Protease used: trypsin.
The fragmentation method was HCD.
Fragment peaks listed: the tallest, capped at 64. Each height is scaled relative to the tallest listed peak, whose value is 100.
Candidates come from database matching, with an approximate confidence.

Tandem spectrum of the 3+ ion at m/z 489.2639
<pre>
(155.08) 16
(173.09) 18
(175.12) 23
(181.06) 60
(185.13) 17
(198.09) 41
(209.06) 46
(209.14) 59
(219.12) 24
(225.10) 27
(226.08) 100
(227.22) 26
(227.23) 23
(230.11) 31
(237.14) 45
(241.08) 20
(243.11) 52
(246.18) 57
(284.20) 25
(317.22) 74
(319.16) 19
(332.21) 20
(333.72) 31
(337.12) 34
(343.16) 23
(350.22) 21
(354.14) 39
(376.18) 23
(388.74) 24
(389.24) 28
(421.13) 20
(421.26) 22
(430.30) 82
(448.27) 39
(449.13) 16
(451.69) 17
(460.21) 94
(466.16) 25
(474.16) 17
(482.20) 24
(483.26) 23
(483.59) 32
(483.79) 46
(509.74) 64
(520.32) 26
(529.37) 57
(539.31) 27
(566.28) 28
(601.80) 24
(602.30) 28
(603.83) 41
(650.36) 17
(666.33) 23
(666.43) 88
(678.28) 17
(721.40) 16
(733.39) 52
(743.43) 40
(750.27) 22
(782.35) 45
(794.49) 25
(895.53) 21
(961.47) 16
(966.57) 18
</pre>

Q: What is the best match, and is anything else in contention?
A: QNQEATQHVIAVK (confident, 99%)

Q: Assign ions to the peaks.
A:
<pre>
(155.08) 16 [AT-H2O internal]
(173.09) 18 [AT internal]
(175.12) 23 [?]
(181.06) 60 [?]
(185.13) 17 [IA internal]
(198.09) 41 [?]
(209.06) 46 [?]
(209.14) 59 [HV-CO internal]
(219.12) 24 [?]
(225.10) 27 [b2-H2O+]
(226.08) 100 [b2-NH3+]
(227.22) 26 [?]
(227.23) 23 [?]
(230.11) 31 [TQ internal]
(237.14) 45 [HV internal]
(241.08) 20 [?]
(243.11) 52 [b2+]
(246.18) 57 [y2+]
(284.20) 25 [VIA internal]
(317.22) 74 [y3+]
(319.16) 19 [?]
(332.21) 20 [?]
(333.72) 31 [y6++]
(337.12) 34 [?]
(343.16) 23 [?]
(350.22) 21 [HVI internal]
(354.14) 39 [b3-NH3+]
(376.18) 23 [?]
(388.74) 24 [?]
(389.24) 28 [y7-NH3++]
(421.13) 20 [?]
(421.26) 22 [HVIA internal]
(430.30) 82 [y4+]
(448.27) 39 [y8++]
(449.13) 16 [?]
(451.69) 17 [?]
(460.21) 94 [b8-H2O++]
(466.16) 25 [?]
(474.16) 17 [?]
(482.20) 24 [b4-H2O+]
(483.26) 23 [prec-H2O+++]
(483.59) 32 [prec-NH3+++]
(483.79) 46 [y9++]
(509.74) 64 [b9-H2O++]
(520.32) 26 [?]
(529.37) 57 [y5+]
(539.31) 27 [y10-H2O++]
(566.28) 28 [b10-H2O++]
(601.80) 24 [b11-H2O++]
(602.30) 28 [b11-H2O++ isotope]
(603.83) 41 [y11-NH3++]
(650.36) 17 [?]
(666.33) 23 [?]
(666.43) 88 [y6+]
(678.28) 17 [?]
(721.40) 16 [?]
(733.39) 52 [?]
(743.43) 40 [?]
(750.27) 22 [?]
(782.35) 45 [b7-H2O+]
(794.49) 25 [y7+]
(895.53) 21 [y8+]
(961.47) 16 [?]
(966.57) 18 [y9+]
</pre>

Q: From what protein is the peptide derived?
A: Thyroid hormone receptor interactor 11 (trip11, A0A8M1P007), residues 513 to 525.

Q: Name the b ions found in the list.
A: b2.

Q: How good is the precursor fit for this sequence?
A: That is an error of +0.9 ppm, since the calculated m/z is 489.2634.

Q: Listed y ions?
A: y2, y3, y4, y5, y6, y7, y8 and y9.